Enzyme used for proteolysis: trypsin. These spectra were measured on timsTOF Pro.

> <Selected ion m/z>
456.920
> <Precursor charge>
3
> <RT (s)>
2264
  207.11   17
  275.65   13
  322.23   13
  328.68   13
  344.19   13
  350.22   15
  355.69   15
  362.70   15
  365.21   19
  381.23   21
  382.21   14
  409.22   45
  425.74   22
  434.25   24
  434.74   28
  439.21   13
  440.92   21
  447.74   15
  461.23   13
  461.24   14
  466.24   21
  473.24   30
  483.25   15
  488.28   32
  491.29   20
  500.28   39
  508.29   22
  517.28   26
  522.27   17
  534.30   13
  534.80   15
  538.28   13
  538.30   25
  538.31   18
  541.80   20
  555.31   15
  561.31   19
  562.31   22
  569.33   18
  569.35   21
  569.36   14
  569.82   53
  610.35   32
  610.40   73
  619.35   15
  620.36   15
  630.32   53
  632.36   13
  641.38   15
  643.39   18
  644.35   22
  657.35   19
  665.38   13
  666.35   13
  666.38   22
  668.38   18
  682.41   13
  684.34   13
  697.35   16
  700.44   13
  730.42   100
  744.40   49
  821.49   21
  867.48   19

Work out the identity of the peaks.
int. ASLH: 409.22
y(7)++: 434.25
int. HSLQ: 466.24
y(9)++: 534.30
y(9)++ isotope: 534.80
y(10)++: 569.82
y(11)-H2O++: 610.35
y(11)++: 619.35
y(5): 643.39
y(6): 730.42
y(7): 867.48

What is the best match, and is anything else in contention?
MVASLHSLQNLR - confident

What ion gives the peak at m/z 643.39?
It is y(5) at m/z 643.39: the last 5 residues (LQNLR), charge 1+.

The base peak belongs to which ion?
m/z 730.42 is labelled y(6), which refers to the last 6 residues (SLQNLR), charge 1+.

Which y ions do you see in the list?
y5, y6, y7, y9, y10 and y11.